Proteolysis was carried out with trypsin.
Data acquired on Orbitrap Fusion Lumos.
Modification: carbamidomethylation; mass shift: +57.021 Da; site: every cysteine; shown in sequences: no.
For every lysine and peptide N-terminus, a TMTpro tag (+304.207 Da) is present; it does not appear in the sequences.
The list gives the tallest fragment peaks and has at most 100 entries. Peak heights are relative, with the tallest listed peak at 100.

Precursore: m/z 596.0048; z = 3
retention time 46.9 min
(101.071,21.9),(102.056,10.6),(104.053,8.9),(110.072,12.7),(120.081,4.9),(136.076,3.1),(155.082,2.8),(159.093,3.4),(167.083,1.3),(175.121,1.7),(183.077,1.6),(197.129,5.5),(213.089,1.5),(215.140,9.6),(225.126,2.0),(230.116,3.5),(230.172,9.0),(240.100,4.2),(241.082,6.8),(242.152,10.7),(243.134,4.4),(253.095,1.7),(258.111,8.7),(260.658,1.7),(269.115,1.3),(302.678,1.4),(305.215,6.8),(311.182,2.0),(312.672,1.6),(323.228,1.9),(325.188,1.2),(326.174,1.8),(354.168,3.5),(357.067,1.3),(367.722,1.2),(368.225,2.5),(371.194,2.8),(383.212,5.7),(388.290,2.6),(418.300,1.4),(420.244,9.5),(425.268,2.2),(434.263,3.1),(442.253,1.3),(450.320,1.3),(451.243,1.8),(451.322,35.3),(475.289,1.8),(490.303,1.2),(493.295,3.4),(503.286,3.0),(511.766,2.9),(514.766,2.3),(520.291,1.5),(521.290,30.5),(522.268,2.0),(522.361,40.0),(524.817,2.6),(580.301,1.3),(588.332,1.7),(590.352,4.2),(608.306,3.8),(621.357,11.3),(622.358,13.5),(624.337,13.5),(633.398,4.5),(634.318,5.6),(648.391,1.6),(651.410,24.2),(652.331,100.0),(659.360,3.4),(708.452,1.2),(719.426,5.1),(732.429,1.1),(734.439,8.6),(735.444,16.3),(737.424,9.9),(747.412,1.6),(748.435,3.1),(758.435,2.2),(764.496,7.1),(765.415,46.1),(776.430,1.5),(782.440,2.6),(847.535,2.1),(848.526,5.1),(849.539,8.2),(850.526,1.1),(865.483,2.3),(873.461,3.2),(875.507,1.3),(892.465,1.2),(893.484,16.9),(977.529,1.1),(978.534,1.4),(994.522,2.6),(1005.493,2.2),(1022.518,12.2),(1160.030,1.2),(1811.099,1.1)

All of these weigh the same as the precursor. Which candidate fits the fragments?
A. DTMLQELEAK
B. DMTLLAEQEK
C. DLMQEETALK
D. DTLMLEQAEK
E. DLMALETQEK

A. Matched b and y fragment ions: 10 for A, 4 for B, 2 for C, 5 for D and 3 for E.

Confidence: almost certain, 99%
Identified fragments: [(101.071, "immonium Q"), (102.056, "immonium E"), (104.053, "immonium M"), (215.140, "int EL-CO"), (225.126, "int EL-H2O"), (230.116, "int QE-CO"), (240.100, "int QE-H2O"), (242.152, "int LQ"), (243.134, "int EL"), (258.111, "int QE"), (305.215, "tag ion"), (371.194, "int LQE"), (420.244, "b1"), (451.322, "y1"), (493.295, "a2"), (503.286, "b2-H2O"), (521.290, "b2"), (522.361, "y2"), (624.337, "a3"), (633.398, "y3-H2O"), (634.318, "b3-H2O"), (651.410, "y3"), (652.331, "b3"), (737.424, "a4"), (747.412, "b4-H2O"), (764.496, "y4"), (765.415, "b4"), (865.483, "a5"), (875.507, "y5-H2O"), (893.484, "b5"), (994.522, "a6"), (1005.493, "b6-NH3"), (1022.518, "b6")]